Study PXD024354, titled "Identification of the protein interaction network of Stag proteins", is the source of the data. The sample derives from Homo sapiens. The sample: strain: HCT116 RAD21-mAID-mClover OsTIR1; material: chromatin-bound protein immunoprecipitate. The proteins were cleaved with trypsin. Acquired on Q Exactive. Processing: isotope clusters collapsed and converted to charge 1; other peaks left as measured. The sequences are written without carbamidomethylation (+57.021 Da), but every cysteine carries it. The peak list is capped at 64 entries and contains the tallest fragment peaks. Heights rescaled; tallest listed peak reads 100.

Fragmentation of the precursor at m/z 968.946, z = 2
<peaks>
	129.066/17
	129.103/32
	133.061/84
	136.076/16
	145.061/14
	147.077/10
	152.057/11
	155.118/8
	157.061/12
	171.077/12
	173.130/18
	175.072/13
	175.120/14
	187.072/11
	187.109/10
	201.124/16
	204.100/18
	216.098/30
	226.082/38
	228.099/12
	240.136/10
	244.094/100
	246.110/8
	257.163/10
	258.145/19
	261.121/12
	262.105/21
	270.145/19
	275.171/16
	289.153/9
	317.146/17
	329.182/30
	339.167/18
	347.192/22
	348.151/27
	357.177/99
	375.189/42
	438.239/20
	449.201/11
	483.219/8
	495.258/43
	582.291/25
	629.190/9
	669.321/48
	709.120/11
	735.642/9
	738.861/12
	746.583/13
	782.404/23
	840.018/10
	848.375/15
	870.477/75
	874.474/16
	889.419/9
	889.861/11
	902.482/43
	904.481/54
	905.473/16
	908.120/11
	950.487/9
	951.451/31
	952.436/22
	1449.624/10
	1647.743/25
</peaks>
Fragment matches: 133.061: y1 | 147.077: a2 | 157.061: b2-18 | 175.072: b2 | 187.072: y2-17 | 204.100: y2 | 216.098: SGA internal | 228.099: SSA-18 internal | 240.136: IGS-18 internal | 244.094: b3-18 | 246.110: SSA internal | 258.145: IGS internal | 261.121: y3 | 262.105: b3 | 317.146: TSQ internal | 347.192: a4 | 348.151: y4 | 357.177: b4-18 | 375.189: b4 | 449.201: y5 | 1449.624: y16
Matches:
* SSSIIGSSSASHTSQATSGAN: 0.90
Formula: C75H125N25O35
Theoretical neutral mass: 1935.8770 Da
Share of listed intensity explained: 40%
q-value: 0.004
From protein: RecQ-like DNA helicase BLM (BLM, P54132)
Species: Homo sapiens
Neutral mass: 1935.877 Da
Residues whose order the peaks leave open: G6-A16